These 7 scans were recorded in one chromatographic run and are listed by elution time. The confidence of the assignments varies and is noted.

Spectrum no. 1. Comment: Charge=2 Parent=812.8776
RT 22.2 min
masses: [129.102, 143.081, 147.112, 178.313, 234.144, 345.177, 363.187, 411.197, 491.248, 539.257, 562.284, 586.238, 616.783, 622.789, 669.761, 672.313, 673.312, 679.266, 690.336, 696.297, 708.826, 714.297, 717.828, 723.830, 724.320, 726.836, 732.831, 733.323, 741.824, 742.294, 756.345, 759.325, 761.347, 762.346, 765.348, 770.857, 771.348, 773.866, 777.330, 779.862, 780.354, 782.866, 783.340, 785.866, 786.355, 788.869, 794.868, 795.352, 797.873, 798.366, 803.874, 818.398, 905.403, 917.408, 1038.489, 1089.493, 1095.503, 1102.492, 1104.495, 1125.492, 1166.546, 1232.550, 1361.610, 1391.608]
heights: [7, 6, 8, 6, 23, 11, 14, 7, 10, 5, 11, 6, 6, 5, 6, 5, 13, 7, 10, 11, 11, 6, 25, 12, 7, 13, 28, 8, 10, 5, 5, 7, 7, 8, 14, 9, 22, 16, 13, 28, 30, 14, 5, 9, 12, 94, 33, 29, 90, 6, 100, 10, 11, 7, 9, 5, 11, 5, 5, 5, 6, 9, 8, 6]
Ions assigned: none
Match: not identified

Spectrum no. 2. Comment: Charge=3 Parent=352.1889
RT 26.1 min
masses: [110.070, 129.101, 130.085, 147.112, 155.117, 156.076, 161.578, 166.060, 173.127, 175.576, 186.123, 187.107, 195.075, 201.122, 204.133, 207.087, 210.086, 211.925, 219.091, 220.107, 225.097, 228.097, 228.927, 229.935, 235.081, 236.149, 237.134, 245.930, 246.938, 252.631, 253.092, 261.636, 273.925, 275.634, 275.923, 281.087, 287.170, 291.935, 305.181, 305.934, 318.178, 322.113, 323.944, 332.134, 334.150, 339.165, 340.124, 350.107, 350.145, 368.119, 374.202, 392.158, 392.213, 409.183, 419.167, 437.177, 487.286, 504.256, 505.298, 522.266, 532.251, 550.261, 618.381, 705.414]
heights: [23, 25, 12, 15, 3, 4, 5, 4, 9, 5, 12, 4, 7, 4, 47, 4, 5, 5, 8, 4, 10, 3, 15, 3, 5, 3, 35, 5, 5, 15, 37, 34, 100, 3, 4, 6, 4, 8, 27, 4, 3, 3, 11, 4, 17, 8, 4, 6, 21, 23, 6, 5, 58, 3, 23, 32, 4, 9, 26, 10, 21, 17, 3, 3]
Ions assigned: 147.112 (y(1) +K) | 204.133 (y(2) +G) | 305.181 (y(3) +T) | 392.213 (y(4) +S) | 505.298 (y(5) +L) | 618.381 (y(6) +L) | 705.414 (y(7) +S) | 350.145 (b(3) +PDH) | 175.576 (b(3)^2) | 437.177 (b(4) +S) | 219.091 (b(4)^2) | 550.261 (b(5) +L) | 275.634 (b(5)^2) | 129.101 (y(1)-H2O) | 130.085 (y(1)-NH3) | 186.123 (y(2)-H2O) | 187.107 (y(2)-NH3) | 287.170 (y(3)-H2O) | 374.202 (y(4)-H2O) | 487.286 (y(5)-H2O) | 195.075 (b(2)-H2O) | 332.134 (b(3)-H2O) | 419.167 (b(4)-H2O) | 210.086 (b(4)-H2O^2) | 532.251 (b(5)-H2O) | 409.183 (a(4)) | 522.266 (a(5)) | 173.127 (int SL-CO) | 201.122 (int SL) | 207.087 (int HS-H2O) | 225.097 (int HS) | 253.092 (int DH) | 322.113 (int DHS-H2O) | 340.124 (int DHS) | 110.070 (immonium H)
Match: PDHSLLSTGK, 0.99
Cleavages seen: 7 of 9

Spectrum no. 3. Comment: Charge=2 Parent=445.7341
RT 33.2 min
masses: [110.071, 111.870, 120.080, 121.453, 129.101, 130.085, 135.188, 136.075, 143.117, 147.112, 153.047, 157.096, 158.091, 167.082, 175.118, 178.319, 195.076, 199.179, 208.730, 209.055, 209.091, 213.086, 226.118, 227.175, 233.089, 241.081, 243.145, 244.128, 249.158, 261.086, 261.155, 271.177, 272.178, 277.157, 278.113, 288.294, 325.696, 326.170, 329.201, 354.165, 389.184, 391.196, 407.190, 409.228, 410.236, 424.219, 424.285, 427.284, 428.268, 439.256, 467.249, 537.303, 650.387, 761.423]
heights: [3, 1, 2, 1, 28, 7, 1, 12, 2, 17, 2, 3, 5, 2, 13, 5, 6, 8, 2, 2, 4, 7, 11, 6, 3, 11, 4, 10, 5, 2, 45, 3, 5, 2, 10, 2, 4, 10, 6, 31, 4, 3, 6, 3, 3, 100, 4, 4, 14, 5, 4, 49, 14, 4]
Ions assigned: 147.112 (y(1) +K) | 261.155 (y(2) +N) | 424.219 (y(3) +Y) | 537.303 (y(4) +L) | 650.387 (y(5) +L) | 325.696 (y(5)^2) | 761.423 (y(6) +E(-18.01)) | 241.081 (b(2) +EE(-18.01)) | 354.165 (b(3) +L) | 467.249 (b(4) +L) | 129.101 (y(1)-H2O) | 130.085 (y(1)-NH3) | 243.145 (y(2)-H2O) | 244.128 (y(2)-NH3) | 407.190 (y(3)-NH3) | 213.086 (a(2)) | 326.170 (a(3)) | 439.256 (a(4)) | 199.179 (int LL-CO) | 227.175 (int LL) | 278.113 (int YN) | 391.196 (int LYN) | 136.075 (immonium Y)
Match: EE(-18.01)LLYNK, 0.55; or E(-18.01)ELLYNK, 0.35
Localization is not certain.

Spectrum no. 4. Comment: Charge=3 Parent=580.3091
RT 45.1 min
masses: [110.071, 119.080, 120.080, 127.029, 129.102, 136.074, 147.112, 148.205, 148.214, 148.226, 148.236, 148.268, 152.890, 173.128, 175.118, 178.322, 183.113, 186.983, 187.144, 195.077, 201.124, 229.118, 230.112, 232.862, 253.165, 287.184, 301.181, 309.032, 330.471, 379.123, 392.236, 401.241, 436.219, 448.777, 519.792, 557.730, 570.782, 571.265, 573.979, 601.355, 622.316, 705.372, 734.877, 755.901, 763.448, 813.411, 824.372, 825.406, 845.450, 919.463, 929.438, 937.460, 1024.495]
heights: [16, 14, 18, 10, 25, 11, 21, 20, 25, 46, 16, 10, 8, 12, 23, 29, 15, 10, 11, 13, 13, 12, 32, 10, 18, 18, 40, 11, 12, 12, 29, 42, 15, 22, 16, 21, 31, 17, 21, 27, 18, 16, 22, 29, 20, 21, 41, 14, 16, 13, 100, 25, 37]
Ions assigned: 175.118 (y(1) +R) | 436.219 (y(4) +SSS) | 622.316 (y(6) +SV) | 824.372 (y(8) +SD) | 937.460 (y(9) +L) | 1024.495 (y(10) +S) | 734.877 (y(14)^2) | 601.355 (b(5)) | 301.181 (b(5)^2) | 401.241 (b(7)^2 +IS) | 919.463 (y(9)-H2O) | 253.165 (b(2)-NH3) | 392.236 (b(7)-H2O^2) | 448.777 (b(8)-H2O^2) | 573.979 (parent-H2O^3) | 110.071 (immonium H)
Match: IRPPHISLSDSVSSSR via the M+1 peak, 0.90
Cleavages seen: 8 of 15

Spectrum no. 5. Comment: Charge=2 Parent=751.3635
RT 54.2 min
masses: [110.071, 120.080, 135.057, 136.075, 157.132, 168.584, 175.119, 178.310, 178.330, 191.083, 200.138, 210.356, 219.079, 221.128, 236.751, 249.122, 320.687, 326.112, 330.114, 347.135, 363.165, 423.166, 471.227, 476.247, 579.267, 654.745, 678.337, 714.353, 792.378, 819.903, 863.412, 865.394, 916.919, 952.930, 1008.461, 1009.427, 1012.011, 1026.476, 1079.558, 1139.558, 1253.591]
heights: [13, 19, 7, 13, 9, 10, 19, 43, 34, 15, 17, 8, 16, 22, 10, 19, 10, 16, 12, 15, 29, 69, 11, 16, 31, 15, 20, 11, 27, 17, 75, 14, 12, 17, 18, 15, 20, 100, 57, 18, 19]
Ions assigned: 175.119 (y(1) +R) | 326.112 (y(2) +C(+47.98)) | 423.166 (y(3) +P) | 579.267 (y(4) +R) | 678.337 (y(5) +V) | 792.378 (y(6) +N) | 863.412 (y(7) +A) | 1026.476 (y(8) +Y) | 1139.558 (y(9) +L) | 1253.591 (y(10) +N) | 249.122 (b(2) +TF) | 363.165 (b(3) +N) | 476.247 (b(4) +L) | 1079.558 (b(9)) | 221.128 (a(2)) | 120.080 (immonium F) | 136.075 (immonium Y)
Match: TFNLYANVRPC(+47.98)R, 0.90
Cleavages seen: 10 of 11

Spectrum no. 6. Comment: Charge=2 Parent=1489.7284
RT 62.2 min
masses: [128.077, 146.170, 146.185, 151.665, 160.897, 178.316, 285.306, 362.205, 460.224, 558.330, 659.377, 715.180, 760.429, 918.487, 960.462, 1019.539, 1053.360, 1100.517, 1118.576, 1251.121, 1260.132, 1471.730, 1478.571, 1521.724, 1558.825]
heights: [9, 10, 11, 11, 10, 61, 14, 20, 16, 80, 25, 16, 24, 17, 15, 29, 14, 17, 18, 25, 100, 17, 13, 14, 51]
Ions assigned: 362.205 (y(4)) | 558.330 (y(6) +PV) | 659.377 (y(7) +T) | 760.429 (y(8) +T) | 918.487 (y(10) +GT) | 1019.539 (y(11) +T) | 1558.825 (y(17)) | 1260.132 (y(28)^2) | 460.224 (b(4)) | 960.462 (b(9)) | 1251.121 (y(28)-H2O^2) | 1100.517 (b(11)-H2O)
Match: SLMQPNAFAGTSGGTPTGANVTGTTTPVTGGK, 0.90
Cleavages seen: 9 of 31
Specificity: one end was not made by the enzyme

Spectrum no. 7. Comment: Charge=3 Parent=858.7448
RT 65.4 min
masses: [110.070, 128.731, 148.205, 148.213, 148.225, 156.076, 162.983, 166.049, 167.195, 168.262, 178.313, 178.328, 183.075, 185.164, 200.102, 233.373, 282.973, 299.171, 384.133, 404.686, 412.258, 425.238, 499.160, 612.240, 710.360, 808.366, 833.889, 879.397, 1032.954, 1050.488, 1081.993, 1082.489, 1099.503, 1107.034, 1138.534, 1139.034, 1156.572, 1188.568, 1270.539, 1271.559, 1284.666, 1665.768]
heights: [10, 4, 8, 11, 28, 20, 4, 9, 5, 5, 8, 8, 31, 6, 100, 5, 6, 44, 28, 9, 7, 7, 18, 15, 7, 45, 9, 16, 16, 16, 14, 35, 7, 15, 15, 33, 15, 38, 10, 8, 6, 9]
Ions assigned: 156.076 (y(1) +H) | 384.133 (y(2) +C(+125.05)) | 499.160 (y(3) +D) | 612.240 (y(4) +L) | 808.366 (y(6) +PV) | 404.686 (y(6)^2) | 879.397 (y(7) +A) | 1099.503 (y(9) +GY) | 1270.539 (y(11) +GN) | 1665.768 (y(15)) | 1081.993 (y(19)^2) | 1138.534 (y(20)^2 +I) | 200.102 (b(2) +AQ) | 299.171 (b(3) +V) | 412.258 (b(4) +I) | 183.075 (b(2)-NH3) | 425.238 (int PVLD) | 110.070 (immonium H) | 1082.489 (y(19)^2 13C) | 1139.034 (y(20)^2 13C)
Match: AQVIVM(+15.99)NHPGQIGNGYAPVLDC(+125.05)H, 0.75; or AQVIVMNH(+15.99)PGQIGNGYAPVLDC(+125.05)H, 0.20
Localization is not certain.

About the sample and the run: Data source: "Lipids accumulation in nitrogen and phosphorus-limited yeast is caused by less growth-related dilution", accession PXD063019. Species in the dataset: Yarrowia lipolytica and Rhodotorula toruloides. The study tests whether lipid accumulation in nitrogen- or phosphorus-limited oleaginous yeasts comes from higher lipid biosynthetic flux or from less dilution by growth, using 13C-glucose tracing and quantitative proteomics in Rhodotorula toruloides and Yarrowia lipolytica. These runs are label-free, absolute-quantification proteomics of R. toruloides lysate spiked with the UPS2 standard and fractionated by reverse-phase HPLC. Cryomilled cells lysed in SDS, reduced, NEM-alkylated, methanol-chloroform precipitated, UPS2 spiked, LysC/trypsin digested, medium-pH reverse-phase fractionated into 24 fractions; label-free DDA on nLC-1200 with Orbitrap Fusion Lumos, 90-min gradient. The sample: strain: IFO0880; material: cells; method: label-free data-dependent acquisition, Orbitrap Fusion Lumos. Enzyme used for proteolysis: trypsin. Fragmentation used: HCD.